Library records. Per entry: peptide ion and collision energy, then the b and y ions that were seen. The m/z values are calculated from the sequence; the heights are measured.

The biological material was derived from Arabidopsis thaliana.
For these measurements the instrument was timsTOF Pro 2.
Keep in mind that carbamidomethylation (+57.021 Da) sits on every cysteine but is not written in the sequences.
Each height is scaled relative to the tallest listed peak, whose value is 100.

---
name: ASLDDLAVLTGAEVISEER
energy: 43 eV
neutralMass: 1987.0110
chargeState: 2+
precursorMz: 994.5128
msms:
- mz: 502.21
  intensity: 100
  ion: "b5+"
- mz: 1256.64
  intensity: 83
  ion: "b13+"
- mz: 387.19
  intensity: 81
  ion: "b4+"
- mz: 732.39
  intensity: 74
  ion: "y6+"
- mz: 1090.54
  intensity: 71
  ion: "y10+"
- mz: 615.30
  intensity: 66
  ion: "b6+"
- mz: 861.43
  intensity: 65
  ion: "y7+"
- mz: 785.40
  intensity: 64
  ion: "b8+"
- mz: 1203.62
  intensity: 59
  ion: "y11+"
- mz: 1127.59
  intensity: 58
  ion: "b12+"
- mz: 520.24
  intensity: 57
  ion: "y4+"
- mz: 1373.73
  intensity: 49
  ion: "y13+"
- mz: 1468.79
  intensity: 49
  ion: "b15+"
- mz: 989.49
  intensity: 49
  ion: "y9+"
- mz: 686.34
  intensity: 37
  ion: "b7+"
- mz: 1302.69
  intensity: 29
  ion: "y12+"
- mz: 633.32
  intensity: 28
  ion: "y5+"
- mz: 999.54
  intensity: 26
  ion: "b10+"
- mz: 898.49
  intensity: 7
  ion: "b9+"

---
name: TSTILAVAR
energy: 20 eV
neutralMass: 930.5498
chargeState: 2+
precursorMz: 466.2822
msms:
- mz: 830.51
  intensity: 100
  ion: "y8+"
- mz: 290.13
  intensity: 89
  ion: "b3+"
- mz: 642.43
  intensity: 88
  ion: "y6+"
- mz: 416.26
  intensity: 76
  ion: "y4+"
- mz: 529.35
  intensity: 76
  ion: "y5+"
- mz: 743.48
  intensity: 50
  ion: "y7+"

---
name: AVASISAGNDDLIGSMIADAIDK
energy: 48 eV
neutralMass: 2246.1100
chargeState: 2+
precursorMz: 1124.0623
msms:
- mz: 262.14
  intensity: 100
  ion: "y2+"
- mz: 1001.45
  intensity: 91
  ion: "b11+"
- mz: 561.29
  intensity: 87
  ion: "y5+"
- mz: 329.18
  intensity: 82
  ion: "b4+"
- mz: 442.27
  intensity: 80
  ion: "b5+"
- mz: 876.45
  intensity: 71
  ion: "y8+"
- mz: 963.48
  intensity: 55
  ion: "y9+"
- mz: 529.30
  intensity: 50
  ion: "b6+"
- mz: 1133.59
  intensity: 49
  ion: "y11+"
- mz: 1114.54
  intensity: 47
  ion: "b12+"
- mz: 1020.50
  intensity: 46
  ion: "y10+"
- mz: 632.33
  intensity: 41
  ion: "y6+"
- mz: 1371.68
  intensity: 25
  ion: "b15+"

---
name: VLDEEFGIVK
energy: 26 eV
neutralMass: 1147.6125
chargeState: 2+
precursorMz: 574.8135
msms:
- mz: 246.18
  intensity: 100
  ion: "y2+"
- mz: 936.47
  intensity: 78
  ion: "y8+"
- mz: 586.27
  intensity: 61
  ion: "b5+"
- mz: 692.40
  intensity: 57
  ion: "y6+"
- mz: 821.44
  intensity: 43
  ion: "y7+"
- mz: 563.36
  intensity: 42
  ion: "y5+"
- mz: 1049.55
  intensity: 36
  ion: "y9+"
- mz: 903.45
  intensity: 35
  ion: "b8+"
- mz: 328.19
  intensity: 24
  ion: "b3+"
- mz: 790.36
  intensity: 6
  ion: "b7+"

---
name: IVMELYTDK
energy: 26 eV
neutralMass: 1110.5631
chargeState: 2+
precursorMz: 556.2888
msms:
- mz: 899.42
  intensity: 100
  ion: "y7+"
- mz: 344.20
  intensity: 66
  ion: "b3+"
- mz: 639.33
  intensity: 66
  ion: "y5+"
- mz: 998.49
  intensity: 57
  ion: "y8+"
- mz: 768.38
  intensity: 46
  ion: "y6+"
- mz: 526.25
  intensity: 37
  ion: "y4+"

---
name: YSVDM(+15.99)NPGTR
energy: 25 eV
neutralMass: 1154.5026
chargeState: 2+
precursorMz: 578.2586
msms:
- mz: 806.35
  intensity: 100
  ion: "y7+"
- mz: 350.17
  intensity: 86
  ion: "b3+"
- mz: 430.24
  intensity: 74
  ion: "y4+"
- mz: 992.45
  intensity: 71
  ion: "y9+"
- mz: 276.17
  intensity: 63
  ion: "y2+"
- mz: 691.32
  intensity: 59
  ion: "y6+"
- mz: 905.41
  intensity: 40
  ion: "y8+"

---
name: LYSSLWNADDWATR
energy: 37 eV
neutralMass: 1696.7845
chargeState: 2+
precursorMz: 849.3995
msms:
- mz: 948.42
  intensity: 100
  ion: "y8+"
- mz: 451.22
  intensity: 80
  ion: "b4+"
- mz: 533.28
  intensity: 75
  ion: "y4+"
- mz: 1134.50
  intensity: 73
  ion: "y9+"
- mz: 1334.61
  intensity: 69
  ion: "y11+"
- mz: 364.19
  intensity: 59
  ion: "b3+"
- mz: 935.46
  intensity: 58
  ion: "b8+"
- mz: 763.34
  intensity: 48
  ion: "y6+"
- mz: 834.37
  intensity: 48
  ion: "y7+"
- mz: 864.43
  intensity: 45
  ion: "b7+"
- mz: 347.20
  intensity: 41
  ion: "y3+"
- mz: 1421.64
  intensity: 39
  ion: "y12+"
- mz: 564.30
  intensity: 33
  ion: "b5+"
- mz: 750.38
  intensity: 33
  ion: "b6+"

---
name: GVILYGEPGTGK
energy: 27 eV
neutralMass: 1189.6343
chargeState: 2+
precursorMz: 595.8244
msms:
- mz: 645.32
  intensity: 100
  ion: "y7+"
- mz: 362.20
  intensity: 99
  ion: "y4+"
- mz: 459.26
  intensity: 87
  ion: "y5+"
- mz: 921.47
  intensity: 74
  ion: "y9+"
- mz: 546.33
  intensity: 66
  ion: "b5+"
- mz: 808.38
  intensity: 52
  ion: "y8+"
- mz: 588.30
  intensity: 48
  ion: "y6+"
- mz: 987.51
  intensity: 41
  ion: "b10+"
- mz: 886.47
  intensity: 37
  ion: "b9+"

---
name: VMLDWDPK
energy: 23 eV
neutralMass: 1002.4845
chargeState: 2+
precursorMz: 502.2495
msms:
- mz: 244.17
  intensity: 100
  ion: "y2+"
- mz: 773.38
  intensity: 75
  ion: "y6+"
- mz: 904.42
  intensity: 59
  ion: "y7+"
- mz: 660.30
  intensity: 52
  ion: "y5+"
- mz: 359.19
  intensity: 52
  ion: "y3+"
- mz: 545.27
  intensity: 37
  ion: "y4+"
- mz: 760.33
  intensity: 7
  ion: "b6+"

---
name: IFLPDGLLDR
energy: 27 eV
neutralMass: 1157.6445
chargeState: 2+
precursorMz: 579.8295
msms:
- mz: 785.42
  intensity: 100
  ion: "y7+"
- mz: 573.34
  intensity: 40
  ion: "y5+"
- mz: 261.16
  intensity: 35
  ion: "b2+"
- mz: 1045.57
  intensity: 34
  ion: "y9+"
- mz: 898.50
  intensity: 25
  ion: "y8+"
- mz: 688.36
  intensity: 11
  ion: "y6+"

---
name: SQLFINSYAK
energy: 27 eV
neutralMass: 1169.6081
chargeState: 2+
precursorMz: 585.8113
msms:
- mz: 329.18
  intensity: 100
  ion: "b3+"
- mz: 842.44
  intensity: 69
  ion: "y7+"
- mz: 216.10
  intensity: 59
  ion: "b2+"
- mz: 582.29
  intensity: 50
  ion: "y5+"
- mz: 955.52
  intensity: 43
  ion: "y8+"
- mz: 695.37
  intensity: 39
  ion: "y6+"
- mz: 476.25
  intensity: 38
  ion: "b4+"